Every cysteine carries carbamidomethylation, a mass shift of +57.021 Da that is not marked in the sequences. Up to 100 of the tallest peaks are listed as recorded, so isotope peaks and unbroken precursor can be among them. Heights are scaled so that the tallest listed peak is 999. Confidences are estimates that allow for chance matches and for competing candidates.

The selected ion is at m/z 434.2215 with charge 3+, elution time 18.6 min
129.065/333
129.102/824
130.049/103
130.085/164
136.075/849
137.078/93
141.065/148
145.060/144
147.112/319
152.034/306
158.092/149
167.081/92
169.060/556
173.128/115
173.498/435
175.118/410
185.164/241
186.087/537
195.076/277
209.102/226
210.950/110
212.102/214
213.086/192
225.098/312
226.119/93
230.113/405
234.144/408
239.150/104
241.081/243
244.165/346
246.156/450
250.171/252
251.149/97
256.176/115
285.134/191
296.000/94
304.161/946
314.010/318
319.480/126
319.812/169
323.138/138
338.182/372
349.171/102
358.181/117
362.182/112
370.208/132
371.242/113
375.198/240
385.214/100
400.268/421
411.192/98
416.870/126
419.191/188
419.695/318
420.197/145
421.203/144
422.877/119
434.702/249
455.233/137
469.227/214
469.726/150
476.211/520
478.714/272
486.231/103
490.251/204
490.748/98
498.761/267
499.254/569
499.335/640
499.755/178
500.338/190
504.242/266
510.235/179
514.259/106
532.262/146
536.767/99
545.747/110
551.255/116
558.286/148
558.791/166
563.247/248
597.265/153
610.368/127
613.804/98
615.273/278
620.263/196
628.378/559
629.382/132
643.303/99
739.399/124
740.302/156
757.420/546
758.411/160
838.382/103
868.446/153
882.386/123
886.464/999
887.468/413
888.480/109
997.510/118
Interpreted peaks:
147.112,y1
244.165,y2
400.268,y3
499.335,y4
250.171,y4^2
628.378,y5
757.420,y6
886.464,y7
558.286,y9^2
186.087,b2
129.102,y1-H2O
130.085,y1-NH3
610.368,y5-H2O
370.208,y6-H2O^2
868.446,y7-H2O
498.761,y8-H2O^2
499.254,y8-NH3^2
613.804,y10-NH3^2
169.060,b2-NH3
158.092,a2
514.259,internal-EEVR
499.755,y8-NH3^2 isotope
500.338,y4 isotope
558.791,y9^2 isotope
629.382,y5 isotope
887.468,y7 isotope
888.480,y7 2nd isotope
Possible peptides:
  GQTQEEEVRPK (confidence 99%)
Mods: none
Intensity explained: 37%
Protein: Protein CASC3 (Casc3, Q8K3W3)
Position in protein: 192-202
Species: Mus musculus
Stretches of unproven order: G1-Q2, T3-Q4

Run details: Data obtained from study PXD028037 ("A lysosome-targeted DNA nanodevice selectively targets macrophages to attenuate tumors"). Sampled organism(s): Mus musculus. Peptides were generated by digestion with trypsin. Fragmentation by HCD; spectra measured on Orbitrap Fusion Lumos.